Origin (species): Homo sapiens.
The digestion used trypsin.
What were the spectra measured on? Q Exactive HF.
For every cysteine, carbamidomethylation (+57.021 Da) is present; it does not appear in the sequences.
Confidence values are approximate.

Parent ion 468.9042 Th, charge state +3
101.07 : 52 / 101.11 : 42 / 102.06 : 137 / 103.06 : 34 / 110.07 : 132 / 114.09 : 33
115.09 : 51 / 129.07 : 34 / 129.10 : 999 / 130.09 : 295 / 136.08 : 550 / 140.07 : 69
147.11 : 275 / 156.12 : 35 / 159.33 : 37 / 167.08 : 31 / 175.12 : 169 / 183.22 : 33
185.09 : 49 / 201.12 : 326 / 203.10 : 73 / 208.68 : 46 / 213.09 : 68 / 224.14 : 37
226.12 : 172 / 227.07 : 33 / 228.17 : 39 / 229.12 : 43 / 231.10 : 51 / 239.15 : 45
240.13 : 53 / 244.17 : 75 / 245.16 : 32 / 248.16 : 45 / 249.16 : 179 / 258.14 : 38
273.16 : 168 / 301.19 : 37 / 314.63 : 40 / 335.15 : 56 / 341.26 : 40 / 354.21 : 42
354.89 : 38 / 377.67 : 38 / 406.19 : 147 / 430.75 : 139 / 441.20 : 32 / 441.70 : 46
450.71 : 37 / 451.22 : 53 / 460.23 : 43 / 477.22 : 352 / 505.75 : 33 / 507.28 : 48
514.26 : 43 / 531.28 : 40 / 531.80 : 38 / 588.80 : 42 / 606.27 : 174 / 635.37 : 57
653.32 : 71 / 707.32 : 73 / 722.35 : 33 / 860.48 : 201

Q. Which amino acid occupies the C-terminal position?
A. Lysine, i.e. K.

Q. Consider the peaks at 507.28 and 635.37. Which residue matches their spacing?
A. The residue mass of lysine (K) is 128.09, which matches the gap of 128.09.

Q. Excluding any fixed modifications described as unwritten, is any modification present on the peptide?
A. No.

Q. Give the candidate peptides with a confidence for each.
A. VEDSNPQKTSATK, probability 0.99

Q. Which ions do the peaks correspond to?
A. y1-H2O+ = 129.10 | a2+ = 201.12 | y1-NH3+ = 130.09 | y1+ = 147.11 | y8+ = 860.48 | y8++ = 430.75 | immonium E = 102.06 | y12++ = 653.32 | y6+ = 635.37 | immonium Q = 101.07 | y5+ = 507.28 | y2+ = 248.16 | b2+ = 229.12 | y11++ = 588.80 | immonium K = 101.11 | internal PQK = 354.21 | y10++ = 531.28 | y3-H2O+ = 301.19 | b8-NH3++ = 441.20

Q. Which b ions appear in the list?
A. b2.

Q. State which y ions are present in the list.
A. y1, y2, y5, y6, y8, y10, y11 and y12.

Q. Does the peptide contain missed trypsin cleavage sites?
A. The peptide has 1, after K8.

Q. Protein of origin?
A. Thymocyte nuclear protein 1 (THYN1, Q9P016), residues 35 to 47.